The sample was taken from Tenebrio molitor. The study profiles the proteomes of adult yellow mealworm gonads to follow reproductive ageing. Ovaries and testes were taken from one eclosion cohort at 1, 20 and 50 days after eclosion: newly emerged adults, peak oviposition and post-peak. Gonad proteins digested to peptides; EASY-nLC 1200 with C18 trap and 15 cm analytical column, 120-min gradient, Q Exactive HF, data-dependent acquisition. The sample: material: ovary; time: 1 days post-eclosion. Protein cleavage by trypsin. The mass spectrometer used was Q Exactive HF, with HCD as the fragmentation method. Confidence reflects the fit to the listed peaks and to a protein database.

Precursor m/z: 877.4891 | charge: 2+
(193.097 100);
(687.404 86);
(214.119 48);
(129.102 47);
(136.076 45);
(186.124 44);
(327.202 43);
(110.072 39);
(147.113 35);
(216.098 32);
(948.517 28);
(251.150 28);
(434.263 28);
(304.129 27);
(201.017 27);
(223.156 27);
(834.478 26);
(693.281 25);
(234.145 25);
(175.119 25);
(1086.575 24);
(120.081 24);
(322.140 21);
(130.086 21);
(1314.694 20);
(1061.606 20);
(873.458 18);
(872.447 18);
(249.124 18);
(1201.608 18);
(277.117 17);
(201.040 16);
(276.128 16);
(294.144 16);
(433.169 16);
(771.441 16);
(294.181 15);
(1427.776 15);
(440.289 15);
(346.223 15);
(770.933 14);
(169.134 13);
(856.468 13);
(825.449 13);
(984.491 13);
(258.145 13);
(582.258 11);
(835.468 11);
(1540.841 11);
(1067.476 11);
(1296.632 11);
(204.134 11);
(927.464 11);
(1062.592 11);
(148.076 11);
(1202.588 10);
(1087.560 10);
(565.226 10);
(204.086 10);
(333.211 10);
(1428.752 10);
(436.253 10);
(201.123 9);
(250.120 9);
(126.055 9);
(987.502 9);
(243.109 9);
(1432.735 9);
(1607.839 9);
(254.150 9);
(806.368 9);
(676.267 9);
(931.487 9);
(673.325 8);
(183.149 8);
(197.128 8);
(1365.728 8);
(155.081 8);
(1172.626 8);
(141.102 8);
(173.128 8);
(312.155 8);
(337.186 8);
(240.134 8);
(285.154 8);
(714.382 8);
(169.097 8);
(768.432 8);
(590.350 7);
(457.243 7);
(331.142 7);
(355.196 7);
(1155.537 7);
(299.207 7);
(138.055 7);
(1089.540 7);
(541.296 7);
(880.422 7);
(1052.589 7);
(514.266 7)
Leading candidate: NVLLIDVREPSELEK, 99%
Elemental formula: C77H132N20O26
Calculated monoisotopic mass: 1752.9622 Da
Precursor error: +0.8 ppm
Observed mass: 1752.964 Da
Interpreted peaks: 147.11 = y1; 987.50 = y8; 1086.58 = y9; 1201.61 = y10; 1314.69 = y11; 1427.78 = y12; 714.38 = y12++; 1540.84 = y13; 770.93 = y13++; 214.12 = b2; 327.20 = b3; 440.29 = b4; 1052.59 = b9; 1365.73 = b12; 1607.84 = b14; 129.10 = y1-H2O; 130.09 = y1-NH3; 258.15 = y2-H2O; 186.12 = a2; 299.21 = a3; 771.44 = y13++ 13C